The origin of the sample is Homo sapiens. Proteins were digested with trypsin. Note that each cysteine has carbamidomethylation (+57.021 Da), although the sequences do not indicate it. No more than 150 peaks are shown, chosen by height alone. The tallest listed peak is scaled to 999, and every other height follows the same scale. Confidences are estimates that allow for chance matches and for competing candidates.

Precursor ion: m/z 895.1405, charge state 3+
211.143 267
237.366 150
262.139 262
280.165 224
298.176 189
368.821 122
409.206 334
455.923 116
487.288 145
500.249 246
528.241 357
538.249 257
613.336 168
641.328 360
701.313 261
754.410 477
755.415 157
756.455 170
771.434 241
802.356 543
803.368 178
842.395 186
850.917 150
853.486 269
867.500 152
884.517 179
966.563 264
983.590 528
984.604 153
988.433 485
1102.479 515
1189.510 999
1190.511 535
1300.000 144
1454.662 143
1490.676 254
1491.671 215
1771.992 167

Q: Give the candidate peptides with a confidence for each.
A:
#1 LNGPYLIIVPLSTLSNWTYEFDK, firm, 99%

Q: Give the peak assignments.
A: 211.14 (internal PL) | 262.14 (y2) | 280.17 (internal PLS-H2O) | 298.18 (internal PLS) | 409.21 (y3) | 487.29 (internal PYLI) | 528.24 (b5-NH3) | 538.25 (y4) | 641.33 (b6-NH3) | 701.31 (y5) | 754.41 (b7-NH3) | 755.42 (b7-NH3 isotope) | 771.43 (b7) | 802.36 (y6) | 842.40 (y14-NH3 2+) | 850.92 (y14 2+) | 867.50 (b8-NH3) | 884.52 (b8) | 966.56 (b9-NH3) | 983.59 (b9) | 988.43 (y7) | 1102.48 (y8) | 1189.51 (y9) | 1190.51 (y9 isotope) | 1490.68 (y12) | 1491.67 (y12 isotope)

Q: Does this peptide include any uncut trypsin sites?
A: None.

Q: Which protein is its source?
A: SWI/SNF-related matrix-associated actin-dependent regulator of chromatin subfamily A member 2 (SMARCA2, P51531), residues 772 to 794.

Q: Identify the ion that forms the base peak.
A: m/z 1189.510 is labelled y9, which refers to the last 9 residues (SNWTYEFDK), charge 1+.

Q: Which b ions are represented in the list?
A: b7, b8 and b9.